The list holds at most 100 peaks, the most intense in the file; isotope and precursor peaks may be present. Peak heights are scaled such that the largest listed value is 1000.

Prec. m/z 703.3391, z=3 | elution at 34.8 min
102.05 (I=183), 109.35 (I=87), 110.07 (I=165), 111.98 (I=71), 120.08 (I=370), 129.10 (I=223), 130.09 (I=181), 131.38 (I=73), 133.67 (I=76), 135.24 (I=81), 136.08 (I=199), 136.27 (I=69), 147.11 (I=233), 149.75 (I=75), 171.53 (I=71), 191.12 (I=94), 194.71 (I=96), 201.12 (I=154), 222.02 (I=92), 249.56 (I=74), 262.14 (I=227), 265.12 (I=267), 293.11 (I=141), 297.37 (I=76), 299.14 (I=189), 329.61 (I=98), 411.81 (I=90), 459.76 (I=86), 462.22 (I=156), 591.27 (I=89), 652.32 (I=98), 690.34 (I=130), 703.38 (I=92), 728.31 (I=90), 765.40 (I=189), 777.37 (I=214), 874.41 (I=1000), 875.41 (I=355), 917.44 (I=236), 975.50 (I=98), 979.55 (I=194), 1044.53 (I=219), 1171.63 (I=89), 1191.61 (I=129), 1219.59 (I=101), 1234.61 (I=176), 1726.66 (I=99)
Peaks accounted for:
  147.11 y1 +K
  262.14 y2 +D
  462.22 y4 +AE
  591.27 y5 +E
  690.34 y6 +V
  777.37 y7 +S
  874.41 y8 +P
  1044.53 y10 +GL
  1191.61 y11 +F
  293.11 b2 +EY
  917.44 b7
  1234.61 b10 +FGL
  129.10 y1-H2O
  130.09 y1-NH3
  102.05 a1
  265.12 a2
  110.07 Imm-H
  120.08 Imm-F
  136.08 Imm-Y
  875.41 y8 isotope
Top candidate: EYLM[Oxidation]RAHFGLPSVEAEDK
P(correct): 99%
Elemental formula: C93H142N24O30S; Precursor error: -4.3 ppm; Matched intensity: 64%; Source protein: AP-1 complex subunit mu-1 (AP1M1, Q9BXS5); Location: 353-370; Order taken from the database: E1-Y2, L3-H7, G9-L10, A15-E16

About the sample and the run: Sample: Homo sapiens. Digestion was done with trypsin. The technique used to fragment the peptides was HCD.